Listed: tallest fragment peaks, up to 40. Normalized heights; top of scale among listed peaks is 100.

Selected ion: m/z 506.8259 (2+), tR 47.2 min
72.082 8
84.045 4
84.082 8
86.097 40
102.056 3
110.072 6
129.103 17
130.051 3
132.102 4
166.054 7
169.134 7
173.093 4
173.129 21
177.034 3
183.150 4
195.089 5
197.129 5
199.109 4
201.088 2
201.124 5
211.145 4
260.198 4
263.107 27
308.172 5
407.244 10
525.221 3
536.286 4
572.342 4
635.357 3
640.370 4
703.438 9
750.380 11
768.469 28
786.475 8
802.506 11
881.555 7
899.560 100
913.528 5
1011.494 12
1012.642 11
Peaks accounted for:
y(1) 132.10
y(2) 260.20
y(6) 703.44
y(7) 802.51
y(8) 899.56
b(2) 211.15
b(8) 881.56
a(2) 183.15
prec 1012.64
int. PV-CO 169.13
int. PV 197.13
int. PVEKSV 640.37
Imm-V 72.08
Imm-E-H2O 84.05
Imm-K-NH3 84.08
Imm-L/I 86.10
Imm-E 102.06
Proposed sequence: IPVEKSVKL
Match confidence: medium, 75%
Runners-up: LPSDVKLKL [very low, 20%]
Measured neutral mass: 1011.637 Da

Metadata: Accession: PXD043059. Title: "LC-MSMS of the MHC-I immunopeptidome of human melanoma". Species: Homo sapiens. Conditions of this sample: extract: MHC class I immunoprecipitated peptides. The samples were not digested with a protease. Recorded on orbitrap.